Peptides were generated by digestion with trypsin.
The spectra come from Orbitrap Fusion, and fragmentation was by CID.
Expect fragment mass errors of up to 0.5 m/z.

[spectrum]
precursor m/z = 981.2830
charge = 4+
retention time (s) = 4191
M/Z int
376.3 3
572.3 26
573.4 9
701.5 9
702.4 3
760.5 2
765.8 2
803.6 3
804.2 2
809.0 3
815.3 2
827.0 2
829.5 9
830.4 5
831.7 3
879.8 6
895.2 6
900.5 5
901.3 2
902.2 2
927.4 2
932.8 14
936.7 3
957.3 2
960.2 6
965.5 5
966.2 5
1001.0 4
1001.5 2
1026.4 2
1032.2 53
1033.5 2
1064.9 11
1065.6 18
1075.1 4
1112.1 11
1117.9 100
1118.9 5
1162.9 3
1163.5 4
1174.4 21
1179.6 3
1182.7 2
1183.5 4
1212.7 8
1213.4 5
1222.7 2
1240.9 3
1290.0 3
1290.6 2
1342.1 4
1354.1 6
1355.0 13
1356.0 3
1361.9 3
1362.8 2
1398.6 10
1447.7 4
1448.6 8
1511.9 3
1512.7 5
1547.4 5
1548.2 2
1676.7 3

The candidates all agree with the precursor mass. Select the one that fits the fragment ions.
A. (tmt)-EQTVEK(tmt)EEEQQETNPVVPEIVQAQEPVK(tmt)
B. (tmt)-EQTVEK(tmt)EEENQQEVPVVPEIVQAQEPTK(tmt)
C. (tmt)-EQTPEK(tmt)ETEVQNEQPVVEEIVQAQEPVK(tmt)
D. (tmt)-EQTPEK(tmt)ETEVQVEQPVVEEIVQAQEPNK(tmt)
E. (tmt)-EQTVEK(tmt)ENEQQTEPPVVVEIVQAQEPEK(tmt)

C, that is, (tmt)-EQTPEK(tmt)ETEVQNEQPVVEEIVQAQEPVK(tmt). In terms of matched b and y ions, the counts are 13 for A, 5 for B, 21 for C, 7 for D and 6 for E.

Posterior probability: 99%
Fragment assignments:
| m/z | ion |
|---|---|
| 376.3 | y1 |
| 572.3 | y3 |
| 573.4 | y3 iso1 |
| 701.5 | y4 |
| 702.4 | y4 iso1 |
| 829.5 | y5 |
| 830.4 | y5 iso1 |
| 900.5 | y6 |
| 901.3 | y6 iso1 |
| 1001.0 | b13^2 |
| 1032.2 | b23^3 |
| 1064.9 | b14^2 |
| 1117.9 | b25^3 |
| 1212.7 | b17^2 |
| 1222.7 | y9-H2O |
| 1240.9 | y9 |
| 1398.6 | b20^2 |
| 1447.7 | b21^2 |
| 1511.9 | b22^2 |
| 1547.4 | b23^2 |